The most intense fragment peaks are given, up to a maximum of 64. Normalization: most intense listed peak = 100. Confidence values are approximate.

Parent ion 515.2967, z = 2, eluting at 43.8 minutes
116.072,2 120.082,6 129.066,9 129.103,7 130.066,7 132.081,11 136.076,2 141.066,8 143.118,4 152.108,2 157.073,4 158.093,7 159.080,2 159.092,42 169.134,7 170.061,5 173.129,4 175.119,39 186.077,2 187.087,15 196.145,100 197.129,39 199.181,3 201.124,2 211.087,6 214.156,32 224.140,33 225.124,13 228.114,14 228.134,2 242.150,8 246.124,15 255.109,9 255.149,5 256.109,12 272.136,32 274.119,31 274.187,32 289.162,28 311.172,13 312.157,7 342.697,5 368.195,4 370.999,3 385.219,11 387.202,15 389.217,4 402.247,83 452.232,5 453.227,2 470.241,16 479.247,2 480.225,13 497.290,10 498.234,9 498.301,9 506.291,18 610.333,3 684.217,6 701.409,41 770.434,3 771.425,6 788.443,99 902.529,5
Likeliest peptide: QLSWLINR
ID confidence: almost certain, 99%
Mods: none
Error: +2.1 ppm
Intensity explained: 62%
Bond coverage: 5 of 7
From protein: Lysine-specific demethylase 2B (KDM2B, Q8NHM5)
Organism: Homo sapiens
Observed mass: 1028.579 Da
Residues the ladder does not order: Q1-L2, W4-L5
Marked peaks:
116.072,2(unassigned) 120.082,6(unassigned) 129.066,9(unassigned) 129.103,7(unassigned) 130.066,7(unassigned) 132.081,11(unassigned) 136.076,2(unassigned) 141.066,8(unassigned) 143.118,4(unassigned) 152.108,2(unassigned) 157.073,4(unassigned) 158.093,7(y_1-NH3) 159.080,2(unassigned) 159.092,42(imm(W)) 169.134,7(unassigned) 170.061,5(unassigned) 173.129,4(internal LS-CO) 175.119,39(y_1) 186.077,2(unassigned) 187.087,15(unassigned) 196.145,100(unassigned) 197.129,39(unassigned) 199.181,3(unassigned) 201.124,2(internal LS) 211.087,6(unassigned) 214.156,32(a_2) 224.140,33(b_2-H2O) 225.124,13(b_2-NH3) 228.114,14(unassigned) 228.134,2(internal IN) 242.150,8(b_2) 246.124,15(internal SW-CO) 255.109,9(unassigned) 255.149,5(unassigned) 256.109,12(internal SW-H2O) 272.136,32(y_2-NH3) 274.119,31(internal SW) 274.187,32(unassigned) 289.162,28(y_2) 311.172,13(b_3-H2O) 312.157,7(b_3-NH3) 342.697,5(y_5-NH3++) 368.195,4(unassigned) 370.999,3(unassigned) 385.219,11(y_3-NH3) 387.202,15(internal LSW) 389.217,4(unassigned) 402.247,83(y_3) 452.232,5(unassigned) 453.227,2(unassigned) 470.241,16(unassigned) 479.247,2(unassigned) 480.225,13(unassigned) 497.290,10(unassigned) 498.234,9(b_4-NH3) 498.301,9(y_4-NH3) 506.291,18(precursor-H2O++) 610.333,3(b_5-H2O) 684.217,6(unassigned) 701.409,41(y_5) 770.434,3(y_6-H2O) 771.425,6(unassigned) 788.443,99(y_6) 902.529,5(unassigned)

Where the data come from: The sample analysed here came from Homo sapiens. Proteins were digested with trypsin. Fragmentation was done with HCD.